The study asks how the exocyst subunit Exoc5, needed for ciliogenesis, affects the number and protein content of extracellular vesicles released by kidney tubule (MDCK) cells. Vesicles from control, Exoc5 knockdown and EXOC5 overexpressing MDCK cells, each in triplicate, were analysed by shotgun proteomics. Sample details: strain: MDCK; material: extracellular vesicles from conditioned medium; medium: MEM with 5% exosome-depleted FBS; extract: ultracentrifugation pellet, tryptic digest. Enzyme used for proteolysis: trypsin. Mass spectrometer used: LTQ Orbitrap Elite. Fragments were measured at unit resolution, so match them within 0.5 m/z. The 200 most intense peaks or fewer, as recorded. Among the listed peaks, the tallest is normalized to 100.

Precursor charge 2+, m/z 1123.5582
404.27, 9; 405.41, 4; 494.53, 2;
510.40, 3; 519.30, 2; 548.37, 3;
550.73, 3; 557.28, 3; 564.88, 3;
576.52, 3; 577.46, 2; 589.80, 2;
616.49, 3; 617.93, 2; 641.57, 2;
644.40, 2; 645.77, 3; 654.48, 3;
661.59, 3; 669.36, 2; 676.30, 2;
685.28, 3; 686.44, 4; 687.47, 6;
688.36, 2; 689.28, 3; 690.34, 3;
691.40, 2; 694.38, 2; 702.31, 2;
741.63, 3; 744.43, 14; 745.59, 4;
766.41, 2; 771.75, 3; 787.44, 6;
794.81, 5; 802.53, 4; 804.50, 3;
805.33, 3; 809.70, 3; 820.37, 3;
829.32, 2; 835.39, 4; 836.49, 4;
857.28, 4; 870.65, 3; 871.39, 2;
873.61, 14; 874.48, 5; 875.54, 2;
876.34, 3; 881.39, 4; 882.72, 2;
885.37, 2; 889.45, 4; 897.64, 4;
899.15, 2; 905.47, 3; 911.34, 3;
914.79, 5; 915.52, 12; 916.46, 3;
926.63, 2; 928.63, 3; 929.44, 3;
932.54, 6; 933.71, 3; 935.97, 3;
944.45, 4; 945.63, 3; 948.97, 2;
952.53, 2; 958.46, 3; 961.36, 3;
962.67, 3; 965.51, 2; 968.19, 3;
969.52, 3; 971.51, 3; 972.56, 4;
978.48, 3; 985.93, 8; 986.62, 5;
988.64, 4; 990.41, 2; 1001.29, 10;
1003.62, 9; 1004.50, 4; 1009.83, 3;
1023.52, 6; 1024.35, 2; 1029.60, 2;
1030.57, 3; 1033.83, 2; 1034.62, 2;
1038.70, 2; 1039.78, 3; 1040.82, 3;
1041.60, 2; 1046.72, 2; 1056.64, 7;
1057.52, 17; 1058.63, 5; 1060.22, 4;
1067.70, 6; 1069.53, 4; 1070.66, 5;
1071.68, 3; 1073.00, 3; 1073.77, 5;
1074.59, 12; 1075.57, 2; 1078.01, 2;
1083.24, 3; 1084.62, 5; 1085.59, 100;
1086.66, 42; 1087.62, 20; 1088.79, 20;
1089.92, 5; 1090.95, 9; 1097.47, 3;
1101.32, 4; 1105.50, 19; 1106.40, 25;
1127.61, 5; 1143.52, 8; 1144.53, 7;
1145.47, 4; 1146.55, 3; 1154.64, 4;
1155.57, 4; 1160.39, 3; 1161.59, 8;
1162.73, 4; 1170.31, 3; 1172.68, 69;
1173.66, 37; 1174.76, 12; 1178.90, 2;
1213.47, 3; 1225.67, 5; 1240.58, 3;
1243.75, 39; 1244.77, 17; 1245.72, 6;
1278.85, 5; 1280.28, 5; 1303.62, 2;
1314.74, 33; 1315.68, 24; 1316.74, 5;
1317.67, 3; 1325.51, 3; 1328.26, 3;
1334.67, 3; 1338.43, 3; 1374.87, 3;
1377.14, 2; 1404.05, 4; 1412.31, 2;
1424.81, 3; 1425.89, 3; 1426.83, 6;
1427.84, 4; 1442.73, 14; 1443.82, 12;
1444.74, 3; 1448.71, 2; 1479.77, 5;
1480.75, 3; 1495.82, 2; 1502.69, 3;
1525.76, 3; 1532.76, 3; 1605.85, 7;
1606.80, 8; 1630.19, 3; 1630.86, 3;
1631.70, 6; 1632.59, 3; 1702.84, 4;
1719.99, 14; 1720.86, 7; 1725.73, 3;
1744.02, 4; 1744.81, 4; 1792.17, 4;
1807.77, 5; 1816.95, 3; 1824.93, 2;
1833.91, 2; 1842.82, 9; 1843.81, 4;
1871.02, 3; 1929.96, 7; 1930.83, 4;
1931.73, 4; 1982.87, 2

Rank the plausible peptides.
1. IDGQLNYQAASPDEGALVSAAR, 0.99

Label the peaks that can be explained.
y4	404.27
y6	616.49
y7	687.47
y8	744.43
y9	873.61
y10	988.64
y11	1085.59
y12	1172.68
y13	1243.75
y14	1314.74
y15	1442.73
y16	1605.85
y17	1719.99
b7	804.50
b8	932.54
b9	1003.62
b10	1074.59
b11	1161.59
b14	1502.69
b16	1630.86
b18	1842.82
b19	1929.96
y10-NH3	971.51
y12-H2O	1154.64
y13-H2O	1225.67
y15-H2O	1424.81
y17-NH3	1702.84
b5-NH3	510.40
b7-NH3	787.44
b8-NH3	915.52
b9-NH3	986.62
b10-H2O	1056.64
b10-NH3	1057.52
b18-H2O	1824.93
y7 M+1	688.36
y8 M+1	745.59
y9 M+1	874.48
b8-NH3 M+1	916.46
b8 M+1	933.71
b9 M+1	1004.50
b10-NH3 M+1	1058.63
b10 M+1	1075.57
y11 M+1	1086.66
b11 M+1	1162.73
y12 M+1	1173.66
y13 M+1	1244.77
y14 M+1	1315.68
y15-H2O M+1	1425.89
y15 M+1	1443.82
y16 M+1	1606.80
y17 M+1	1720.86
b18 M+1	1843.81
b19 M+1	1930.83

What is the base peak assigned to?
You are looking at y11 at m/z 1085.59, which corresponds to the last 11 residues (PDEGALVSAAR), charge 1+.

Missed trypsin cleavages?
No.

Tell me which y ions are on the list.
y4, y6, y7, y8, y9, y10, y11, y12, y13, y14, y15, y16 and y17.